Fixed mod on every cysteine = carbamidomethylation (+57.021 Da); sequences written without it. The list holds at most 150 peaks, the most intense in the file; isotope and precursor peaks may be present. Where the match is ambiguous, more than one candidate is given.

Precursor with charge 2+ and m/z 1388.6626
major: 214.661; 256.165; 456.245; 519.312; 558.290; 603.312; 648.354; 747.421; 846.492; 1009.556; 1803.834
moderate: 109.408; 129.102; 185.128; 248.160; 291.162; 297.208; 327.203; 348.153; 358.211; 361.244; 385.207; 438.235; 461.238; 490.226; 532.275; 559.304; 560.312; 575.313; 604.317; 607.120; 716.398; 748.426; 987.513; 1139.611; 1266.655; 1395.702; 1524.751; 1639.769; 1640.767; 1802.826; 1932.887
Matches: {"AALAEFIEEYDEEQEYVVEGTITK": "firm, 99%"}
Calculated monoisotopic mass: 2775.3015 Da
Precursor error: +3.3 ppm
Matched intensity: 68%
Cleavages seen: 17 of 23
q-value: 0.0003
Precursor neutral mass: 2775.311 Da
Order not shown by the fragments: A1-L3, Q14-E15, G20-T21, T23-K24
Explained peaks: 248.160 is y2; 361.244 is y3; 519.312 is y5; 648.354 is y6; 747.421 is y7; 846.492 is y8; 1009.556 is y9; 1266.655 is y11; 1395.702 is y12; 1524.751 is y13; 1639.769 is y14; 1802.826 is y15; 256.165 is b3; 327.203 is b4; 456.245 is b5; 603.312 is b6; 716.398 is b7; 129.102 is y1-18; 438.235 is b5-18; 575.313 is a6; 185.128 is int AL; 348.153 is int AEF; 385.207 is int ALAE; 461.238 is int LAEF; 604.317 is b6 13C; 748.426 is y7 13C; 1640.767 is y14 13C

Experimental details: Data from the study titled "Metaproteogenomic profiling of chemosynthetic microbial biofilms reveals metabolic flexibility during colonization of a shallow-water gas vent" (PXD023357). The digest was prepared with trypsin.